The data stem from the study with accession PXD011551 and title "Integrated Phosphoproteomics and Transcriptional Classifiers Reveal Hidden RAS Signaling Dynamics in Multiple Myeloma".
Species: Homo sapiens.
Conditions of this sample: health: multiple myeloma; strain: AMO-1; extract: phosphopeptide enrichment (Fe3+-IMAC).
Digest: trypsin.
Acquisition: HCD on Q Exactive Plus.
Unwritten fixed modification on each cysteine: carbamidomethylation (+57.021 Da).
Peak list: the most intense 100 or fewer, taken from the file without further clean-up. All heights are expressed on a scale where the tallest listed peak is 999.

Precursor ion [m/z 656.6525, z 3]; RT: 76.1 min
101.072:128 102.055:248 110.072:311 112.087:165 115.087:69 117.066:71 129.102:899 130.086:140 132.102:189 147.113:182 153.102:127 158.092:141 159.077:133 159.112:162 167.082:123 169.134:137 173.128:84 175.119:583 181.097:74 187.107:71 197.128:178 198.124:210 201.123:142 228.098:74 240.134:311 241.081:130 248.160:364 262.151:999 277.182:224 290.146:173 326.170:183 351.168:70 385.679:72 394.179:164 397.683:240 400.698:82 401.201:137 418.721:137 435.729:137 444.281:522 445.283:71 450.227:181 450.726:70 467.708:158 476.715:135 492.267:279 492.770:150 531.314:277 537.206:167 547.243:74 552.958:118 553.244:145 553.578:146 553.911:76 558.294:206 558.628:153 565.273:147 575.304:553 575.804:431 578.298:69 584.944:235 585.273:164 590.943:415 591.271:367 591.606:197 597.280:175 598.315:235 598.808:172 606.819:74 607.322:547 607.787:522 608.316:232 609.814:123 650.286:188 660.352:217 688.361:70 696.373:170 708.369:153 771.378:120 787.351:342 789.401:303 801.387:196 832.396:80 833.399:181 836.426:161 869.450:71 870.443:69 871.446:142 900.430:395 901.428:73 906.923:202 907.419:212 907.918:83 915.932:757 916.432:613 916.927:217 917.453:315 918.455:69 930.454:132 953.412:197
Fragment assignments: 101.072 immonium Q, 102.055 immonium E, 112.087 immonium R-NH3, 129.102 y1-H2O, 130.086 y1-NH3, 147.113 y1, 248.160 y2, 397.683 b7++, 444.281 y4, 445.283 y4 isotope, 450.227 y8-H2O++, 450.726 y8-H2O++ isotope, 467.708 b9-H2O++, 476.715 b9++, 531.314 y5, 660.352 y6, 696.373 b7-H3PO4, 771.378 y7-H2O, 789.401 y7, 900.430 y8-NH3, 901.428 y8-NH3 isotope, 917.453 y8, 918.455 y8 isotope
Top hit: RKGS(+79.97)AVDASVQEESPVTK
How sure: confident, 99%
Chemical formula: C78H135N24O33P
Calculated monoisotopic mass: 1966.9361 Da
Matched intensity: 25%
Cleavages seen: 9 of 17
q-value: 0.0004
Protein's organism: Homo sapiens
Neutral mass: 1966.936 Da